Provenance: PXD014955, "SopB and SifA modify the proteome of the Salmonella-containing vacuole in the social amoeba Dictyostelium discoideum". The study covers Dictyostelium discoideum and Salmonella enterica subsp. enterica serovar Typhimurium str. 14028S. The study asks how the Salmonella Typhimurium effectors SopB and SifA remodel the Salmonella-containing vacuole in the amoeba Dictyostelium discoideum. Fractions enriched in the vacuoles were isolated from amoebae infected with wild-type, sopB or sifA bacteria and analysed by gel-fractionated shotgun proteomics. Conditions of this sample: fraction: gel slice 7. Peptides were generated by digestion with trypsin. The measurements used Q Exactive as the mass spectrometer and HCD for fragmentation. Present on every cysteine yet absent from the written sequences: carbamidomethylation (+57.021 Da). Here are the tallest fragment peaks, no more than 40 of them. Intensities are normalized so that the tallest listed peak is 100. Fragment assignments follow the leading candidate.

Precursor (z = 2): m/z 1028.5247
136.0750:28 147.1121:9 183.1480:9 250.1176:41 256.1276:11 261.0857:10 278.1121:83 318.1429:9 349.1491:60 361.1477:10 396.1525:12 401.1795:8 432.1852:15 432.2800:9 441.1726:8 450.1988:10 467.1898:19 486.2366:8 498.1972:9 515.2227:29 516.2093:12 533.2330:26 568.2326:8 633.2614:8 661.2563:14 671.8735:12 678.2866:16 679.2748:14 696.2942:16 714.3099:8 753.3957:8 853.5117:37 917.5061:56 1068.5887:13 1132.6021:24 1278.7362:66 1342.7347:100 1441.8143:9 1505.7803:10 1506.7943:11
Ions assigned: 1342.7347 y12; 278.1121 b2; 1278.7362 y12-64; 349.1491 b3; 917.5061 y8; 250.1176 a2; 853.5117 y8-64; 136.0750 immonium Y; 533.2330 b5-18; 1132.6021 y10; 696.2942 b6-18; 432.1852 b4-18; 671.8735 y12^2+; 1506.7943 y13 M+1; 1505.7803 y13; 450.1988 b4; 261.0857 b2-17; 432.2800 y4; 147.1121 y1; 714.3099 b6; 486.2366 internal-PQM(ox)L; 753.3957 y13^2+
Possible sequences:
  NYATTYPISQPQM(ox)LTALK: almost certain, 99%
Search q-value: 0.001
Measured neutral mass: 2055.035 Da
Order not fixed by the main ion series: N1-Y2, P7-I8, S9-Q10, P11-L14, T15-L17